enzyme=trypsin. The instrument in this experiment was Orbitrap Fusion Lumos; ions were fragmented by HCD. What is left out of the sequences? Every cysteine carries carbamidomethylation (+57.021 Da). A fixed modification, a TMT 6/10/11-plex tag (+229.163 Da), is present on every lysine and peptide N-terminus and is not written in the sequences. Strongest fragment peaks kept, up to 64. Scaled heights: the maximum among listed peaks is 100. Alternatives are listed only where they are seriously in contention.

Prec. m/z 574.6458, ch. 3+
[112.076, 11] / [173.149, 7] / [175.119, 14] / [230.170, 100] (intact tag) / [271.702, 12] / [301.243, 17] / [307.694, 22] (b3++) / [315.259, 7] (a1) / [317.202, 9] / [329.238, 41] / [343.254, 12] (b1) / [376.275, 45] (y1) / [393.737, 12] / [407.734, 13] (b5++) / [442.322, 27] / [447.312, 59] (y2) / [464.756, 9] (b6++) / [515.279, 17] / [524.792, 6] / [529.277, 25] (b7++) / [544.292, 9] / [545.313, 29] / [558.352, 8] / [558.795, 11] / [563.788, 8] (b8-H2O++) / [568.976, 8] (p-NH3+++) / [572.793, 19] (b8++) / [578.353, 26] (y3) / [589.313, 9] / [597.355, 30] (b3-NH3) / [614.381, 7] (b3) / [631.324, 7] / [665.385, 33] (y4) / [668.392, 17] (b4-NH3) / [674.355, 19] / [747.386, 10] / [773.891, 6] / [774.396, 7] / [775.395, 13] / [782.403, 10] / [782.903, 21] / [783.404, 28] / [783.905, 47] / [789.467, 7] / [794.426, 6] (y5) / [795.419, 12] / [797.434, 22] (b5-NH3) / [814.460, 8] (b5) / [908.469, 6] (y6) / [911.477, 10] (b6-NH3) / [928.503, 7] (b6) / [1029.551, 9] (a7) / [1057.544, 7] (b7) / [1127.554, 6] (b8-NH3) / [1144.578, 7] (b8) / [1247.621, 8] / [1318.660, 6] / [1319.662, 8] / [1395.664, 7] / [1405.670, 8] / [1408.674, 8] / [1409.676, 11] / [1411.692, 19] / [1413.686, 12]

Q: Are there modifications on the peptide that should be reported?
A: Nope.

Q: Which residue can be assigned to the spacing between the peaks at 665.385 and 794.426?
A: A residue mass of 129.043, that of glutamate (E), matches the observed gap of 129.041.

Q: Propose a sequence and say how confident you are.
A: LRDAENESMAK (99%)

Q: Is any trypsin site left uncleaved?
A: 1: after R2.